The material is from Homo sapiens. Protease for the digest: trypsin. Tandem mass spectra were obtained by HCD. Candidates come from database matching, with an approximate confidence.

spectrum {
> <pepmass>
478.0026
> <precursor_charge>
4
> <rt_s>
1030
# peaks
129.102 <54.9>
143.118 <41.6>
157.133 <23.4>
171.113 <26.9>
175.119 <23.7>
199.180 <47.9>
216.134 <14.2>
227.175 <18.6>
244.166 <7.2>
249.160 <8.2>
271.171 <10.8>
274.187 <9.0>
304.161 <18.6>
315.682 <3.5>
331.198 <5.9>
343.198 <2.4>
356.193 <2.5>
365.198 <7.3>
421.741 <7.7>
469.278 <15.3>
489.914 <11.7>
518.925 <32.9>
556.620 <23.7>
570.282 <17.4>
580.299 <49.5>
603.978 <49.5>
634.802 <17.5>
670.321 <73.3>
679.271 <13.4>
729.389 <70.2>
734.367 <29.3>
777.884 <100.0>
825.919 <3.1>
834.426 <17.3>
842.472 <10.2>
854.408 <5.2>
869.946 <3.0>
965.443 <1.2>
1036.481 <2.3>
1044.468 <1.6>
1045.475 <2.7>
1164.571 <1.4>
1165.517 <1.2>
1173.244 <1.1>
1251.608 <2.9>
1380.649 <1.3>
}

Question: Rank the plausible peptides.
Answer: VAALSKAEERHGNIEER, 0.99

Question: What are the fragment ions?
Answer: a2 = 143.12; b2 = 171.11; y1 = 175.12; int. SK = 216.13; y2 = 304.16; int. AALS = 343.20; y12^3+ = 489.91; y13^3+ = 518.93; y14^3+ = 556.62; y9^2+ = 570.28; y15^3+ = 580.30; y16^3+ = 603.98; y10^2+ = 634.80; y11^2+ = 670.32; y12^2+ = 734.37; y13^2+ = 777.88; y14-17^2+ = 825.92; y14^2+ = 834.43; y7 = 854.41; y15^2+ = 869.95

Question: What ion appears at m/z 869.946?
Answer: The peak at m/z 869.946 belongs to y15^2+, i.e. the last 15 residues (ALSKAEERHGNIEER), charge 2+.

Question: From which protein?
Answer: Liprin-alpha-1 (PPFIA1, Q13136), residues 399 to 415.

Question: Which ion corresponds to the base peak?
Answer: At m/z 777.884: y13^2+, corresponding to the last 13 residues (SKAEERHGNIEER), charge 2+.